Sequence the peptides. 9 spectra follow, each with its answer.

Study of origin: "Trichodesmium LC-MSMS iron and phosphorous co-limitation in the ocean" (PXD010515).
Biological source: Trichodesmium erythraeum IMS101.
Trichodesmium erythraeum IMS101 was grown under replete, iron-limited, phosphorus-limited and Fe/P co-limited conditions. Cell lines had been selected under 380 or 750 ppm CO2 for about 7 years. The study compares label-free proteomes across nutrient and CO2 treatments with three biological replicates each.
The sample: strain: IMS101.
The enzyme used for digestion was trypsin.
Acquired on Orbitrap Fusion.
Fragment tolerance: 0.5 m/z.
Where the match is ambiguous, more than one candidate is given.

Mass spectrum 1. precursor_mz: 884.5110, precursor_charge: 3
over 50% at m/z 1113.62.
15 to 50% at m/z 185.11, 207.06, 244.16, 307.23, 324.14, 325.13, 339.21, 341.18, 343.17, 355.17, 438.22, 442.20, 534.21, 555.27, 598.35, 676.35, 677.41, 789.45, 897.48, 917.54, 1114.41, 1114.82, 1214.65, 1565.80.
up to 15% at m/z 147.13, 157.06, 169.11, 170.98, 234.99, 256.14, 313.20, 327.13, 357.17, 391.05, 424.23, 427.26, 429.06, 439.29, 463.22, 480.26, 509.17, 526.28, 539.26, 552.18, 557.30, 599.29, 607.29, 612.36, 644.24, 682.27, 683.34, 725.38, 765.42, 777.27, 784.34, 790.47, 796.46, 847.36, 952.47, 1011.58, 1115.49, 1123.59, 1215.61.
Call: ALATVFDQIKPWSALLGELGVVVPK
Confidence in the match: strong
Error: +0.5 ppm; Share of listed intensity explained: 27%; Bond coverage: 11 of 24; Measured neutral mass: 2650.511 Da; Order not shown by the fragments: A1-L2, V5-I9, K10-A14, G17-L19, G20-V21
Fragment assignments: y1 = 147.13 | a2 = 157.06 | b2 = 185.11 | y2 = 244.16 | b3 = 256.14 | y3-H2O = 325.13 | b4-H2O = 339.21 | y3 = 343.17 | b4 = 357.17 | y4-H2O = 424.23 | b5-H2O = 438.22 | y4 = 442.20 | y6 = 598.35 | y14-H2O++ = 725.38 | y16++ = 847.36 | y9 = 897.48 | y11 = 1123.59

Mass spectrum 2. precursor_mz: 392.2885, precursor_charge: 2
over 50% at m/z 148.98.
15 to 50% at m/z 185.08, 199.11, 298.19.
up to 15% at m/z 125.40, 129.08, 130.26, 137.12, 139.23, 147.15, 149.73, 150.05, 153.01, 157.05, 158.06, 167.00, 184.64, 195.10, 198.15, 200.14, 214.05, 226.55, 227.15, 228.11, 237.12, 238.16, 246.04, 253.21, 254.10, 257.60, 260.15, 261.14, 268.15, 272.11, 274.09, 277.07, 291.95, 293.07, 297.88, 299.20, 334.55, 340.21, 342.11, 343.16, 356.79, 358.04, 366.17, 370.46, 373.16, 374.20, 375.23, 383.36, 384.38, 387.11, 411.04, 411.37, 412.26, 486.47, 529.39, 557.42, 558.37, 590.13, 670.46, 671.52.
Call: ILALLIK
Confidence in the match: very strong
Error: -0.7 ppm; Share of listed intensity explained: 31%; Bond coverage: 6 of 6; Measured neutral mass: 782.562 Da; Order not shown by the fragments: none
Fragment assignments: y1-H2O = 129.08 | y1 = 147.15 | a2 = 199.11 | b2 = 227.15 | y2 = 260.15 | b3 = 298.19 | y3 = 373.16 | b4 = 411.37 | y4 = 486.47 | y5 = 557.42 | y6 = 670.46 | y6 isotope = 671.52

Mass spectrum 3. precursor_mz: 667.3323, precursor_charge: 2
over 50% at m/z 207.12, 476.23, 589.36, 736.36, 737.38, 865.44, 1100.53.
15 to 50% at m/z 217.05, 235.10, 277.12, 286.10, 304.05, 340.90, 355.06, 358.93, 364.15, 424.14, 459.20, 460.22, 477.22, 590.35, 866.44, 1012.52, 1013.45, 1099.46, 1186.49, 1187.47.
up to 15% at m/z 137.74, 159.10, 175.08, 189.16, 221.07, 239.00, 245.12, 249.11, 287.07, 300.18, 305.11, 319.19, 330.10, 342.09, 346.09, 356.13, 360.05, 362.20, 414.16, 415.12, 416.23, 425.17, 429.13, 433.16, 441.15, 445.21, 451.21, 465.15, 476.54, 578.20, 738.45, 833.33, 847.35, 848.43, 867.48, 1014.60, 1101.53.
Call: FSSFEFLPFGR
Confidence in the match: very strong
Error: -0.2 ppm; Share of listed intensity explained: 52%; Bond coverage: 8 of 10; Measured neutral mass: 1332.650 Da; Order not shown by the fragments: P8-G10
Fragment assignments: y1 = 175.08 | a2 = 207.12 | b2-H2O = 217.05 | b2 = 235.10 | b3-H2O = 304.05 | y3-NH3 = 362.20 | y7++ = 433.16 | a4 = 441.15 | b4-H2O = 451.21 | y4-NH3 = 459.20 | y4 = 476.23 | y5 = 589.36 | y5 isotope = 590.35 | y6 = 736.36 | y6 isotope = 737.38 | y7-H2O = 847.35 | y7-NH3 = 848.43 | y7 = 865.44 | y8 = 1012.52 | y9 = 1099.46 | y10 = 1186.49

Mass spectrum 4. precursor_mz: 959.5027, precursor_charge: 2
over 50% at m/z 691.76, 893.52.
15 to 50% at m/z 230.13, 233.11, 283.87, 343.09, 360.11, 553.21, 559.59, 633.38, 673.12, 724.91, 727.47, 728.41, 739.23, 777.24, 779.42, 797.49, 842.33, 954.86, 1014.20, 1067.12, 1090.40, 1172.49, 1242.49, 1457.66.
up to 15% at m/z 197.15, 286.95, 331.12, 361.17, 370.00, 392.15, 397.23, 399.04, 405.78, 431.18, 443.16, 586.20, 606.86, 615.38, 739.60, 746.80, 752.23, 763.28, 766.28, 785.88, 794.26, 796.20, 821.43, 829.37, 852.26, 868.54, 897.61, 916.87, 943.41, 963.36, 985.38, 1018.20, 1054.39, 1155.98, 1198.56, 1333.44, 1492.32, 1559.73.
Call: M(ox)IVTGDITQTDLPLTQR
Confidence in the match: very strong
Error: +1.6 ppm; Share of listed intensity explained: 25%; Bond coverage: 7 of 16; Measured neutral mass: 1916.991 Da; Order not shown by the fragments: M1-V3, G5-D6, T8-Q9, L12-R17
Fragment assignments: a2 = 233.11 | b3 = 360.11 | b4-H2O = 443.16 | b6-H2O = 615.38 | b6 = 633.38 | y12-H2O++ = 691.76 | y6 = 727.47 | b8-H2O or y15++ = 829.37 | y7 = 842.33 | y8 = 943.41 | y9-NH3 = 1054.39 | y10 = 1172.49 | y13 = 1457.66

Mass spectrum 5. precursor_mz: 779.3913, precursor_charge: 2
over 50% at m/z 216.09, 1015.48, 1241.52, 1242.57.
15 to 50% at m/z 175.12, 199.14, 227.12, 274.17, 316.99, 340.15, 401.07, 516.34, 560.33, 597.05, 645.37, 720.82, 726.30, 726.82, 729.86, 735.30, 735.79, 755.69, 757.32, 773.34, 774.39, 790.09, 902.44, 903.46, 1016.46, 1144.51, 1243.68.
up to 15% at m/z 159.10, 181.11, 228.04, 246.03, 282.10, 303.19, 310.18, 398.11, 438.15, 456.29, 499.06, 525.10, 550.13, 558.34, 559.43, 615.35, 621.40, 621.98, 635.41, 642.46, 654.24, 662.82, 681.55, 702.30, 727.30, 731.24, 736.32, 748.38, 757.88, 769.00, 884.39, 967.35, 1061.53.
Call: TNTPELEQELEVR
Confidence in the match: very strong
Error: -0.1 ppm; Share of listed intensity explained: 49%; Bond coverage: 10 of 12; Measured neutral mass: 1556.768 Da; Order not shown by the fragments: T1-N2, L10-E11
Fragment assignments: y1 = 175.12 | b2-NH3 = 199.14 | b2 = 216.09 | y2 = 274.17 | b3 = 316.99 | y4 = 516.34 | y10++ = 621.40 | y5 = 645.37 | a7 = 757.32 | y6 = 773.34 | y6 isotope = 774.39 | y7-H2O = 884.39 | y7 = 902.44 | y7 isotope = 903.46 | y8 = 1015.48 | y8 isotope = 1016.46 | y9 = 1144.51 | y10 = 1241.52 | y10 isotope = 1242.57

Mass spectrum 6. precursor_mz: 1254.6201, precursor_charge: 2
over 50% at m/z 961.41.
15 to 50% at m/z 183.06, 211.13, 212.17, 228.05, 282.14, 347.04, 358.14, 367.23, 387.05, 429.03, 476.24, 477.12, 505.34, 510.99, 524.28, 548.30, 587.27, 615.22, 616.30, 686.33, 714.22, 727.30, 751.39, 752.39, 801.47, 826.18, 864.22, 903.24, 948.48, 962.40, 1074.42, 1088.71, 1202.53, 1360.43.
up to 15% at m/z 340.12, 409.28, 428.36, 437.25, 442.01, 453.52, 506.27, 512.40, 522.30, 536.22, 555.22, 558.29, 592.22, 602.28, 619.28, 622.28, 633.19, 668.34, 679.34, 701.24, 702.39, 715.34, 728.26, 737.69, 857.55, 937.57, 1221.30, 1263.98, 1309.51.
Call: IAPIFFNTAEDSGALPIEC(cam)DVTK
Confidence in the match: strong
Error: +0.1 ppm; Share of listed intensity explained: 26%; Bond coverage: 8 of 22; Measured neutral mass: 2507.226 Da; Order not shown by the fragments: I1-P3, I4-S12, G13-A14, C19-D20, V21-K23
Fragment assignments: b3 = 282.14 | y3 = 347.04 | a4 = 367.23 | b5-H2O = 524.28 | y5 = 622.28 | y6 = 751.39 | y7 = 864.22 | y8 = 961.41 | y8 isotope = 962.40 | y9 = 1074.42 | y11 = 1202.53

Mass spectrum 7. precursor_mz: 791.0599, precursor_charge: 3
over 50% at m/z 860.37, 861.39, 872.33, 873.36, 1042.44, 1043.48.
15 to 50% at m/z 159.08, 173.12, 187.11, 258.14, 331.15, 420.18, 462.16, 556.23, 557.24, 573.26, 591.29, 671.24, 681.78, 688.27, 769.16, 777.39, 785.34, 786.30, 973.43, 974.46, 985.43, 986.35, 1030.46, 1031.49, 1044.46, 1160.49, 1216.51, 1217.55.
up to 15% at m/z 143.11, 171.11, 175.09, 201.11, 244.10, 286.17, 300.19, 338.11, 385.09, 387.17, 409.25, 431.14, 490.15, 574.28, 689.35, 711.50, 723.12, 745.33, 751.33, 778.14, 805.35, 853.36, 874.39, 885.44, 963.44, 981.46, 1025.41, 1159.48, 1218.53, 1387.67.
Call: RFLGVDGDLGEGLGLSNDFAYR
Confidence in the match: very strong
Error: -1.1 ppm; Share of listed intensity explained: 54%; Bond coverage: 17 of 21; Measured neutral mass: 2370.158 Da; Order not shown by the fragments: R1-V5
Fragment assignments: y1 = 175.09 | b2-H2O = 286.17 | y2 = 338.11 | y3 = 409.25 | b8++ = 431.14 | y4 = 556.23 | y4 isotope = 557.24 | b5 = 573.26 | y5 = 671.24 | b6 = 688.27 | b6 isotope = 689.35 | b7 = 745.33 | y6 = 785.34 | b8 = 860.37 | b8 isotope = 861.39 | y7 = 872.33 | b9 = 973.43 | y8 = 985.43 | y8 isotope = 986.35 | y9-NH3 or y20-H2O++ = 1025.41 | b10 = 1030.46 | b10 isotope = 1031.49 | y9 = 1042.44 | y9 isotope = 1043.48 | b11 = 1159.48 | b12 = 1216.51

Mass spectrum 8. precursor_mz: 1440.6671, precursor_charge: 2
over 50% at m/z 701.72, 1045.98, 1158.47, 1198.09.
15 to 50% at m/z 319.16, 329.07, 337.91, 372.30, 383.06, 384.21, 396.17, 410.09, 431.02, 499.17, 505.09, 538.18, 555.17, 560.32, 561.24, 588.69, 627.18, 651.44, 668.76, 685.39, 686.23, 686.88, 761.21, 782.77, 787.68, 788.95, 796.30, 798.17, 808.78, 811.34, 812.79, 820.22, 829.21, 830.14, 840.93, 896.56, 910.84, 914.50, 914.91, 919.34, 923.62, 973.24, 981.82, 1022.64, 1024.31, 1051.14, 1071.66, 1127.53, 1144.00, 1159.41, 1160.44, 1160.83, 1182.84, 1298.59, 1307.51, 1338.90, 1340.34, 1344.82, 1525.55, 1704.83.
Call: RNENISDTLDPGDYYVDVEPQNQAK
Confidence in the match: strong
Error: -0.5 ppm; Share of listed intensity explained: 20%; Bond coverage: 6 of 24; Measured neutral mass: 2879.320 Da; Order not shown by the fragments: R1-I5, S6-D7, T8-L9, P11-Y15, V16-E19, P20-K25
Fragment assignments: a3 = 372.30 | b3-NH3 = 383.06 | b5 = 627.18 | y6 = 685.39 | b7-H2O = 811.34 | b7 = 829.21 | b7 isotope = 830.14 | y16++ = 919.34 | y10 = 1127.53 | b10 = 1158.47 | b10 isotope = 1159.41

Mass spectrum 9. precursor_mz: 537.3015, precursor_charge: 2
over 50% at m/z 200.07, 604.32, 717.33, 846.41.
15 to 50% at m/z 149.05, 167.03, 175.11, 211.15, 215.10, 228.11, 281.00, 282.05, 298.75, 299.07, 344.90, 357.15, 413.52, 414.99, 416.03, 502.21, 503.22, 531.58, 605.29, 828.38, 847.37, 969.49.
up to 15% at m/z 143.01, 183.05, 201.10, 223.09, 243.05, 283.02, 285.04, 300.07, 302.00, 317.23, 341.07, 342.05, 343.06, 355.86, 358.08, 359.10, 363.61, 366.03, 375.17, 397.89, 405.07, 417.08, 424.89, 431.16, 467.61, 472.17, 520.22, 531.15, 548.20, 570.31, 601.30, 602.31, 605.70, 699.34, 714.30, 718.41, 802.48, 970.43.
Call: NLEITQTVR
Confidence in the match: very strong
Error: +0.7 ppm; Share of listed intensity explained: 41%; Bond coverage: 5 of 8; Measured neutral mass: 1072.588 Da; Order not shown by the fragments: N1-L2, T5-Q6, T7-V8
Fragment assignments: y1 = 175.11 | a2 = 200.07 | b2-NH3 = 211.15 | b2 = 228.11 | b3 = 357.15 | y3 = 375.17 | y5 = 604.32 | y5 isotope = 605.29 | b6 = 699.34 | y6 = 717.33 | y6 isotope = 718.41 | y7 = 846.41 | y7 isotope = 847.37